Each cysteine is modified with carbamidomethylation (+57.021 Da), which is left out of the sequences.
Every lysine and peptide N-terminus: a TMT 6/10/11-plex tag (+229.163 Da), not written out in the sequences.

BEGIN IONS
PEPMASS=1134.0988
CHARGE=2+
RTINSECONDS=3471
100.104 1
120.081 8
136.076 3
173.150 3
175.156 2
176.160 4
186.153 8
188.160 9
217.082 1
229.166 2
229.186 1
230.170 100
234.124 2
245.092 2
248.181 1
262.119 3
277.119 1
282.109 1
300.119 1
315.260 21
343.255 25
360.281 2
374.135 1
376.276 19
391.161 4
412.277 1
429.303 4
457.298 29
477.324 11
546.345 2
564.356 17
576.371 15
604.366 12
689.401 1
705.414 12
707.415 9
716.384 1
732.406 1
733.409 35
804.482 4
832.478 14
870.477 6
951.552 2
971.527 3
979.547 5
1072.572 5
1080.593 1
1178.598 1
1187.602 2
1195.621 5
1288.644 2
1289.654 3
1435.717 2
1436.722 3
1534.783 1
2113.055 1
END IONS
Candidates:
#1 INFEVFTDTTYE[Methyl]STK, fairly confident, 90%
Elemental formula: C98[13C]8H161N19[15N]2O33
Explained intensity: 90%
Protein: Myosin-binding protein C, fast-type (Mybpc2, Q5XKE0)
Protein positions: 683-697
Neutral mass: 2266.183 Da
Residues whose order the peaks leave open: none
Assigned peaks:
376.276 → y(1)
477.324 → y(2)
564.356 → y(3)
707.415 → y(4)
870.477 → y(5)
971.527 → y(6)
1072.572 → y(7)
1187.602 → y(8)
1288.644 → y(9)
1435.717 → y(10)
1534.783 → y(11)
343.255 → b(1)
457.298 → b(2)
604.366 → b(3)
733.409 → b(4)
832.478 → b(5)
979.547 → b(6)
1080.593 → b(7)
1195.621 → b(8)
546.345 → y(3)-H2O
689.401 → y(4)-H2O
716.384 → b(4)-NH3
1178.598 → b(8)-NH3
315.260 → a(1)
429.303 → a(2)
576.371 → a(3)
705.414 → a(4)
804.482 → a(5)
951.552 → a(6)
217.082 → TD internal
234.124 → NF-CO internal
262.119 → NF internal
277.119 → FE internal
391.161 → NFE internal
120.081 → imm F
136.076 → imm Y
230.170 → tag ion
1289.654 → y(9) isotope
1436.722 → y(10) isotope

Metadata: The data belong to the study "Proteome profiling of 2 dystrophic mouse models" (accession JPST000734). The sample under study is from Mus musculus. Experimental condition: strain: C57BL/6 background; material: tibialis anterior muscle; health: mixed: healthy and Duchenne muscular dystrophy models; time: 16 weeks of age; multiplexed genotypes: wild type, mdx, mdx52 (3 mice each); fraction: IEF fraction 37. The peptides come from proteins digested with trypsin. Peptides were fragmented with HCD and the spectra were recorded on Q Exactive.